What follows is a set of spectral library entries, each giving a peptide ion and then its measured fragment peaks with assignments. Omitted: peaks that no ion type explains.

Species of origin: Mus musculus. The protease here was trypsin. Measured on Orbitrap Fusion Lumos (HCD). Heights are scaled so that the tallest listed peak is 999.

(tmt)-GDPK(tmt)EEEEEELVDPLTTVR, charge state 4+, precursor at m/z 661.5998
686.4194  999 (y6)
816.3976  822 (b10^2+i)
815.8962  723 (b10^2)
751.3747  422 (b9^2)
402.2186  314 (b2)
686.8534  284 (b8^2)
801.4464  267 (y7)
622.3322  240 (b7^2)
557.8110  179 (b6^2)
872.9394  167 (b11^2+i)
476.2827  159 (y4)
493.2898  154 (b5^2)
872.4382  129 (b11^2)
589.3669  108 (y5)
900.5150  103 (y8)
428.7684  93 (b4^2)
175.1187  81 (y1)
230.1699  80 (whole tag)
241.0816  80 (int(EE-H2O))
343.7135  66 (y6^2)
259.0922  56 (int(EE))
669.3961  43 (y6-NH3)
Confidence: near certain

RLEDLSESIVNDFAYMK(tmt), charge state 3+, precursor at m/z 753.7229
507.3165  999 (y2)
376.2758  987 (y1)
670.3798  986 (y3)
930.4527  802 (b8)
1043.5364  781 (b9)
912.4420  681 (b8-H2O)
741.4167  670 (y4)
1015.5416  602 (a9)
1371.6748  500 (b12)
120.0807  434 (immonium F)
843.4207  389 (b7)
230.1700  382 (whole tag)
514.2621  328 (b4)
136.0756  276 (immonium Y)
1114.6100  249 (a10)
627.3464  246 (b5)
1142.6045  228 (b10)
888.4853  221 (y5)
1117.5543  186 (y7)
714.3785  169 (b6)
902.4578  154 (a8)
230.0771  146 (int(ND))
329.1457  145 (int(VND))
456.7249  137 (b8-H2O^2)
1025.5269  123 (b9-H2O)
1003.5120  121 (y6)
696.3674  118 (b6-H2O)
377.1458  108 (int(NDF))
1354.6486  95 (b12-NH3)
815.4265  92 (a7)
1216.6234  73 (y8)
686.3417  71 (b12^2)
Confidence: near certain

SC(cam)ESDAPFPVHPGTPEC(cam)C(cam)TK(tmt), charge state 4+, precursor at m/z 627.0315
477.3237  999 (y2)
376.2760  755 (y1)
637.3544  593 (y3)
133.0430  337 (immonium C(cam))
248.0700  311 (b2)
797.3867  253 (y4)
334.1876  214 (int(PVH))
217.1336  212 (int(PF-CO))
578.3091  185 (int(PFPVH))
230.1701  180 (whole tag)
120.0807  145 (immonium F)
650.2093  144 (b6)
1278.6025  137 (y9)
377.1128  136 (b3)
589.3098  125 (int(PVHPGT))
245.1284  115 (int(PF))
227.1026  101 (int(PE))
632.1989  94 (b6-H2O)
1023.4792  93 (y6)
235.1189  88 (int(HP))
290.0807  82 (int(C(cam)E))
579.1721  79 (b5)
Confidence: near certain

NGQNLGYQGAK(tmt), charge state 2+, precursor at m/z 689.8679
852.4772  999 (y6)
504.3341  763 (y3)
632.3925  508 (y4)
376.2755  305 (y1)
795.4559  296 (y5)
965.5611  225 (y7)
300.1298  212 (b3)
283.1035  185 (b3-NH3)
230.1698  182 (whole tag)
1079.6040  178 (y8)
615.3656  176 (y4-NH3)
447.3126  147 (y2)
397.1461  126 (b4-NH3)
614.3820  83 (y4-H2O)
414.1727  82 (b4)
186.0869  78 (int(GQ))
136.0755  66 (immonium Y)
172.0714  65 (b2)
567.2519  59 (b6-NH3)
228.1338  59 (int(NL))
282.1194  56 (b3-H2O)
835.4503  53 (y6-NH3)
510.2302  52 (b5-NH3)
527.2568  48 (b5)
Confidence: near certain

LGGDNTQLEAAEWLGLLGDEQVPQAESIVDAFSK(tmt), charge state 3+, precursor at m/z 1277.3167
1520.8153  999 (y12)
681.4131  656 (y4)
895.5082  532 (y6)
796.4400  504 (y5)
1095.6241  324 (y8)
463.3076  317 (y2)
610.3760  286 (y3)
226.1182  265 (int(PQ))
1295.7041  239 (y10)
426.1981  223 (int(PQAE))
376.2755  221 (y1)
297.1555  203 (int(PQA))
1224.6677  185 (y9)
1199.5532  167 (b12)
1008.5927  146 (y7)
230.1698  144 (whole tag)
159.0913  107 (immonium W)
513.2303  98 (int(PQAES))
1502.8064  73 (y12-H2O)
286.1393  71 (int(LGD))
669.2853  71 (b7-NH3)
1070.5123  68 (b11)
782.3704  59 (b8-NH3)
1619.8839  58 (y13)
999.4742  57 (b10)
668.3003  56 (b7-H2O)
760.9108  55 (y12^2)
258.1081  52 (int(EQ))
626.3143  50 (int(PQAESI))
1385.6364  50 (b13)
415.1821  47 (int(LGDE))
245.0765  47 (int(DE))
799.3934  46 (b8)
Confidence: near certain